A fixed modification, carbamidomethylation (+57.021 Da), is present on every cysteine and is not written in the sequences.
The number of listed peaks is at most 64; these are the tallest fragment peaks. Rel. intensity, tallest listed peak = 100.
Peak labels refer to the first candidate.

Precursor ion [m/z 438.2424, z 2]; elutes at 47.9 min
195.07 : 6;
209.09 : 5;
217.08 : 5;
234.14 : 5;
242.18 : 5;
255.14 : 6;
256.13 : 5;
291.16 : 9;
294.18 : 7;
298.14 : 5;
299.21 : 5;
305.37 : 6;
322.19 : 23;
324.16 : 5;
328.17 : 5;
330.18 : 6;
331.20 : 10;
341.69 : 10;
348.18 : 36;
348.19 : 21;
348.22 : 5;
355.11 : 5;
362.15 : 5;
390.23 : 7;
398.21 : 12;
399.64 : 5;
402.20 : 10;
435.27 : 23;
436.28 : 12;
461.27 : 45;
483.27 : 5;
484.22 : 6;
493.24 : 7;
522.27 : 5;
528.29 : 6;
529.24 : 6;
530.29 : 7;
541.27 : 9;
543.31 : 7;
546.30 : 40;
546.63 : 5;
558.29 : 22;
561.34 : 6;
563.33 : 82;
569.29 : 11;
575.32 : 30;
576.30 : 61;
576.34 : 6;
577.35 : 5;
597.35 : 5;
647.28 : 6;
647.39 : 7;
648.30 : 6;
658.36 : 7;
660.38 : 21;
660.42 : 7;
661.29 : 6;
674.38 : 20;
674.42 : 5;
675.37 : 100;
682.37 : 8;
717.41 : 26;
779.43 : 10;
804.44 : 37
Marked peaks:
y4: 563.33
y4-17: 546.30
y7: 804.44
y6: 717.41
y3: 435.27
y2: 322.19
y5: 660.38
Putative peptide: ASGPQLFR
Match probability: 0.99
Chemical formula: C39H62N12O11; Backbone bonds with an ion: 6 of 7; Protein: Probable T-complex protein 1 subunit theta (cct8, P78921); Species: Schizosaccharomyces pombe; Observed mass: 874.470 Da

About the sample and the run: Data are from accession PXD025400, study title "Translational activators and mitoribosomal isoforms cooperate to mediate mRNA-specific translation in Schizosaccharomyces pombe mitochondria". Sample organism: Schizosaccharomyces pombe 927. Conditions of this sample: material: mitochondria; extract: anti-cMyc immunoprecipitate. The enzyme used for digestion was trypsin. Spectra were acquired on timsTOF Pro.